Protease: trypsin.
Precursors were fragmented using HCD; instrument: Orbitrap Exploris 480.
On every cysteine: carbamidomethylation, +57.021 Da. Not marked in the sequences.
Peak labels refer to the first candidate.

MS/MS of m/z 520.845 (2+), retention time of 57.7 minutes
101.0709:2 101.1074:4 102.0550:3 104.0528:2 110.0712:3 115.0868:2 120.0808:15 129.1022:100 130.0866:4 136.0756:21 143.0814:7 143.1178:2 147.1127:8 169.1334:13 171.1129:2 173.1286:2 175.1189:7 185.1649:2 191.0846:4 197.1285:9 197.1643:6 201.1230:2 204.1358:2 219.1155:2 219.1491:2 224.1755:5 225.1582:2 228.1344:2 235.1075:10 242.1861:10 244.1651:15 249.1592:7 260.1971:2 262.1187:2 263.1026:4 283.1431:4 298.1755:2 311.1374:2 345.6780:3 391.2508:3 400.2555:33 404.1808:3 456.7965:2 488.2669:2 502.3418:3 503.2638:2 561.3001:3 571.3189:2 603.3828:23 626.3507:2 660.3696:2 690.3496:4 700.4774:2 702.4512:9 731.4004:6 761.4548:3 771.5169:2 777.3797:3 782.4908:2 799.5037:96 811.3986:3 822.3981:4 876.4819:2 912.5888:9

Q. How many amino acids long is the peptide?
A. It has 9 residues.

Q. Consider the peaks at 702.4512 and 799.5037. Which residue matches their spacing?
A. Gap of 97.0525 observed, consistent with residue mass 97.0528 for proline (P).

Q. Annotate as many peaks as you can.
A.
175.1189 → y1+ +R
603.3828 → y5+
702.4512 → y6+ +V
799.5037 → y7+ +P
400.2555 → y7++
912.5888 → y8+ +L
456.7965 → y8++
242.1861 → b2+ +KL
391.2508 → y7-H2O++
224.1755 → b2-H2O+
225.1582 → b2-NH3+
101.1074 → a1+
169.1334 → internal-PV-CO
173.1286 → internal-VT-CO
197.1285 → internal-PV
201.1230 → internal-VT
298.1755 → internal-PVT

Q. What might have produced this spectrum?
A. KLPVTTLLR [99%]

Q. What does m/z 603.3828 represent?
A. The signal at m/z 603.3828 is annotated y5+: the last 5 residues (TTLLR), charge 1+.

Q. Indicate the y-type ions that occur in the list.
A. y1, y5, y6, y7 and y8.

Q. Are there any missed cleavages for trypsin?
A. Number missed: 1, directly after K1.